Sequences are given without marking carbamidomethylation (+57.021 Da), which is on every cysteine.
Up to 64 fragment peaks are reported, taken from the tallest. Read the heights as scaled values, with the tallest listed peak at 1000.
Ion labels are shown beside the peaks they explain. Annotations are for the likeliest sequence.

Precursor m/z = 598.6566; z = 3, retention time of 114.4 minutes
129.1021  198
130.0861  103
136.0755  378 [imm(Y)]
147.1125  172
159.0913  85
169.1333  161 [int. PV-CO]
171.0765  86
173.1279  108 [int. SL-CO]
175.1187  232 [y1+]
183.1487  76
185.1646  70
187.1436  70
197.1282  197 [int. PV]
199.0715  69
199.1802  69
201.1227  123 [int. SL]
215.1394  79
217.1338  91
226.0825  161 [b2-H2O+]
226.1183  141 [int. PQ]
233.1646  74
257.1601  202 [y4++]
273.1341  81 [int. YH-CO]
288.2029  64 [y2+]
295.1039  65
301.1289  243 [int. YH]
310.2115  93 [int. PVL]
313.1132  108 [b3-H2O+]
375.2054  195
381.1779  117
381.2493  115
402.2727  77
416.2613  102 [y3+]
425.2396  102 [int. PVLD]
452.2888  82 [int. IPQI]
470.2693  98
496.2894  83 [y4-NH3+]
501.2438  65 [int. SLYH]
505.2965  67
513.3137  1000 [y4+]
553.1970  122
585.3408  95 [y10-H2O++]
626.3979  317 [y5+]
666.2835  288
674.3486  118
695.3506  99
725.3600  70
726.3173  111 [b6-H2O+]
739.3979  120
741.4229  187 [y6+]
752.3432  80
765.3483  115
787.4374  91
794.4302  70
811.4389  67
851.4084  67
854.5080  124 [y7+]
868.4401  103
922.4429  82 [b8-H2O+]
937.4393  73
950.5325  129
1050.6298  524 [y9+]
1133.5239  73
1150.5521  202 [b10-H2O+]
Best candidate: ENSLYHPVLDIPQIR
ID confidence: 0.99
Mods: none
Chemical formula: C81H128N22O24
Calculated monoisotopic mass: 1792.9472 Da
Precursor error: +0.4 ppm
Bonds covered: 8 of 14
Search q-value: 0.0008
Source protein: Ral GTPase-activating protein subunit alpha-1 (Ralgapa1, Q6GYP7)
Location: 259-273
Species: Mus musculus
Observed mass: 1792.948 Da

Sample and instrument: Sample origin: Mus musculus. Experimental condition: material: whole brain; genotype: wild type (Grb2 fl/fl control). Digestion enzyme: trypsin. Run on Q Exactive Plus, fragmented with HCD.